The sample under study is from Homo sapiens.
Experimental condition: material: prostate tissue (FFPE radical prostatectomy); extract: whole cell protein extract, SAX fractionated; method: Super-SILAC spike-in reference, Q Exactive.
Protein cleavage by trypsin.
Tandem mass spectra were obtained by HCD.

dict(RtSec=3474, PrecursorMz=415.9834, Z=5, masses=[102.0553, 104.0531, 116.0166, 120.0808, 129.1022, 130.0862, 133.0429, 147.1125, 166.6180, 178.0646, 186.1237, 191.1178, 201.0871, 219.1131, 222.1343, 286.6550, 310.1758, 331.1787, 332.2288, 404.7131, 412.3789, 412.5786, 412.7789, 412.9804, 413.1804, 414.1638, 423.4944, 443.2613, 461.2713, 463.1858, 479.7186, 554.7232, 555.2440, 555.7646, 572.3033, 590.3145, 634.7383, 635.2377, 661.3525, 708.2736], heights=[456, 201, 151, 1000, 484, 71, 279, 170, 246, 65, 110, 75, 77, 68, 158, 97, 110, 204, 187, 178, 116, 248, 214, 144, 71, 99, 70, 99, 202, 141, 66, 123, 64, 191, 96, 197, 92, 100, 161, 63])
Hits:
1. C[+57.0215]C[+57.0215]KADDKETC[+57.0215]FAEEGKK (prob. 0.99)
Formula: C83H134N24O32S3
Mass error: +2.3 ppm
Share of listed intensity explained: 84%
Bond coverage: 7 of 16
Source protein: Albumin (ALB, P02768)
Protein positions: 582-598
Organism: Homo sapiens
Annotated peaks:
102.0553,immonium E
120.0808,immonium F
129.1022,y1-H2O
130.0862,y1-NH3
133.0429,a1
147.1125,y1
166.6180,y3^2
186.1237,internal GK
191.1178,internal FA-CO
201.0871,internal AE
219.1131,internal FA
222.1343,y4-H2O^2
286.6550,y5-H2O^2
331.1787,y6^2
332.2288,y3
404.7131,y7^2
412.3789,prec-H2O^5
412.5786,prec-NH3^5
412.7789,prec-NH3^5 M+1
412.9804,prec-NH3^5 M+2
413.1804,prec-NH3^5 M+3
423.4944,b10^3
443.2613,y4-H2O
461.2713,y4
554.7232,b9^2
572.3033,y5-H2O
590.3145,y5
634.7383,b10^2
635.2377,b10^2 M+1
661.3525,y6
708.2736,b11^2